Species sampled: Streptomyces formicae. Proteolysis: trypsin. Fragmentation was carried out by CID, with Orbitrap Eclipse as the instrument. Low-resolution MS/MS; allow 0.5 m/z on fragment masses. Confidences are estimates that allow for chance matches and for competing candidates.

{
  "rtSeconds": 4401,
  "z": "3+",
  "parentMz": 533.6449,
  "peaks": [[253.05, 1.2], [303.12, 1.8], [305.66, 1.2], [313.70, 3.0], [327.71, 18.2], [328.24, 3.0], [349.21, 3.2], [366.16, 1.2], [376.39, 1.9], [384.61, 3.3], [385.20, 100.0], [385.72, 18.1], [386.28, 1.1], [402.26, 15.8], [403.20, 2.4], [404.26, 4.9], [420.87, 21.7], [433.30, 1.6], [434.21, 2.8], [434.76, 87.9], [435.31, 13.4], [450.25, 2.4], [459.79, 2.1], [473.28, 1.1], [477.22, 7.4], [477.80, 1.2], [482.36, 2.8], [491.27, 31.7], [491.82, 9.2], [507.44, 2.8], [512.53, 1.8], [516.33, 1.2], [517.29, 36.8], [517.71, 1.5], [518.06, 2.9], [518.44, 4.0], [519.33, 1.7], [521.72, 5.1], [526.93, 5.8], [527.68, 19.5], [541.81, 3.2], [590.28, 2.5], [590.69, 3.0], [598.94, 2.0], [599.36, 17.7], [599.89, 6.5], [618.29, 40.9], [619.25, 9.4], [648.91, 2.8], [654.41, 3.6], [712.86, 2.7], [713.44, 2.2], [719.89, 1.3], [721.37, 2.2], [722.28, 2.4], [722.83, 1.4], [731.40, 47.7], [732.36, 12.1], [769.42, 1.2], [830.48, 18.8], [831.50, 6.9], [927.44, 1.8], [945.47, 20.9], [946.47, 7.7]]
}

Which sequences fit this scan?
[+304.2071]-VLHDVLTDVQR
Posterior probability: 0.99

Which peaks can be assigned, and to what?
| m/z | ion |
|---|---|
| 327.71 | b3 2+ |
| 385.72 | b4 2+ |
| 402.26 | y3 |
| 403.20 | y3 iso1 |
| 404.26 | b1 |
| 434.76 | b5 2+ |
| 491.27 | b6 2+ |
| 517.29 | y4 |
| 527.68 | prec-H2O 3+ |
| 599.36 | b8 2+ |
| 618.29 | y5 |
| 619.25 | y5 iso1 |
| 648.91 | b9 2+ |
| 654.41 | b3 |
| 712.86 | b10 2+ |
| 731.40 | y6 |
| 732.36 | y6 iso1 |
| 830.48 | y7 |
| 831.50 | y7 iso1 |
| 945.47 | y8 |
| 946.47 | y8 iso1 |

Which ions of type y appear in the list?
y3, y4, y5, y6, y7 and y8.

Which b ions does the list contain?
b1, b3, b4, b5, b6, b8, b9 and b10.

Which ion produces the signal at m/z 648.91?
m/z 648.91 is assigned as b9 2+, that is, the first 9 residues (VLHDVLTDV), charge 2+.